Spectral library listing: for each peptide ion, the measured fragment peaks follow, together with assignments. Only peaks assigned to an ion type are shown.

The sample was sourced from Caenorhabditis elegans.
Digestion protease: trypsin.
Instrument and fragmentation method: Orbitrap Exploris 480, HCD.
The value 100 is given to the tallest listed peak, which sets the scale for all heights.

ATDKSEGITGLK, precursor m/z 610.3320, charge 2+
1. mz: 129.101, int: 100 = y1-H2O
2. mz: 130.086, int: 18 = y1-NH3
3. mz: 145.097, int: 23 = a2
4. mz: 147.112, int: 47 = y1
5. mz: 155.081, int: 13 = b2-H2O
6. mz: 173.092, int: 23 = b2
7. mz: 244.129, int: 24 = int(DK)
8. mz: 260.196, int: 8 = y2
9. mz: 270.107, int: 13 = b3-H2O
10. mz: 317.218, int: 20 = y3
11. mz: 416.209, int: 9 = b4
12. mz: 418.266, int: 26 = y4
13. mz: 466.771, int: 30 = y9^2
14. mz: 524.284, int: 27 = y10^2
15. mz: 565.799, int: 8 = y11-H2O^2
16. mz: 566.294, int: 7 = y11-NH3^2
17. mz: 574.808, int: 37 = y11^2
18. mz: 588.374, int: 28 = y6
19. mz: 601.322, int: 60 = parent-H2O^2
20. mz: 689.315, int: 14 = b7
21. mz: 717.412, int: 24 = y7
22. mz: 774.403, int: 9 = a8
23. mz: 786.439, int: 7 = y8-H2O
24. mz: 802.392, int: 11 = b8
25. mz: 804.448, int: 100 = y8
26. mz: 903.439, int: 8 = b9
27. mz: 932.544, int: 16 = y9
28. mz: 942.446, int: 7 = b10-H2O
29. mz: 960.467, int: 10 = b10
30. mz: 1047.574, int: 34 = y10
Chance of being right: 99%